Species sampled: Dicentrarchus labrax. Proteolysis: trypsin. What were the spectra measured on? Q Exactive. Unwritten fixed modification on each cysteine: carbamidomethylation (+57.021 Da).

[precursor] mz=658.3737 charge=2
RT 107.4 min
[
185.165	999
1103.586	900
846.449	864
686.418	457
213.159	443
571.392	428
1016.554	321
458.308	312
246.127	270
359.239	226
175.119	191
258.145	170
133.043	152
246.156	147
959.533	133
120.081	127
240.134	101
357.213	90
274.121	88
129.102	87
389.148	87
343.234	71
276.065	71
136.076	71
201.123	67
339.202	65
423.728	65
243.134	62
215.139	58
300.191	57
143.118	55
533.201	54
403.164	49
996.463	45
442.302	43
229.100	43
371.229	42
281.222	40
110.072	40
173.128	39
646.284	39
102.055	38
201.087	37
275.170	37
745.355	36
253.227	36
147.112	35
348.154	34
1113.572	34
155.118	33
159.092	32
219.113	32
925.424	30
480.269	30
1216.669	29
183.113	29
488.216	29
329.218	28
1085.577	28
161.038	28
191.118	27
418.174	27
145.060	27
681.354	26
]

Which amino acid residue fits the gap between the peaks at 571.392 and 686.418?
The residue mass of aspartate (D) is 115.027, which matches the gap of 115.026.

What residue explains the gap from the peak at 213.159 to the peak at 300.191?
They sit 87.032 apart, and that matches serine (S) (residue mass 87.032).

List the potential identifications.
VLSGLCDIVLAR (secure)

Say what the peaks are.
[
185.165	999 [a2]
1103.586	900 [y10]
846.449	864 [y7]
686.418	457 [y6]
213.159	443 [b2]
571.392	428 [y5]
1016.554	321 [y9]
458.308	312 [y4]
246.127	270 [LC-CO internal]
359.239	226 [y3]
175.119	191 [y1]
258.145	170 [LSG internal]
133.043	152 [C(cam) immonium]
246.156	147 [y2]
959.533	133 [y8]
120.081	127 [?]
240.134	101 [LSG-H2O internal]
357.213	90 [b4]
274.121	88 [LC internal]
129.102	87 [?]
389.148	87 [LCD internal]
343.234	71 [?]
276.065	71 [CD internal]
136.076	71 [?]
201.123	67 [LS internal]
339.202	65 [b4-H2O]
423.728	65 [y7^2]
243.134	62 [?]
215.139	58 [?]
300.191	57 [b3]
143.118	55 [?]
533.201	54 [?]
403.164	49 [?]
996.463	45 [?]
442.302	43 [?]
229.100	43 [?]
371.229	42 [LSGL internal]
281.222	40 [?]
110.072	40 [?]
173.128	39 [LS-CO internal]
646.284	39 [?]
102.055	38 [?]
201.087	37 [?]
275.170	37 [?]
745.355	36 [b7]
253.227	36 [?]
147.112	35 [?]
348.154	34 [?]
1113.572	34 [?]
155.118	33 [?]
159.092	32 [?]
219.113	32 [?]
925.424	30 [?]
480.269	30 [y8^2]
1216.669	29 [y11]
183.113	29 [LS-H2O internal]
488.216	29 [CDIV internal]
329.218	28 [a4]
1085.577	28 [y10-H2O]
161.038	28 [?]
191.118	27 [?]
418.174	27 [SGLC internal]
145.060	27 [SG internal]
681.354	26 [?]
]

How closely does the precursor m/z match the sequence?
Expected m/z 658.3738; deviation -0.1 ppm.

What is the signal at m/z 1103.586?
The ion y10 gives the peak at m/z 1103.586; it corresponds to the last 10 residues (SGLCDIVLAR), charge 1+.

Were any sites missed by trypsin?
No.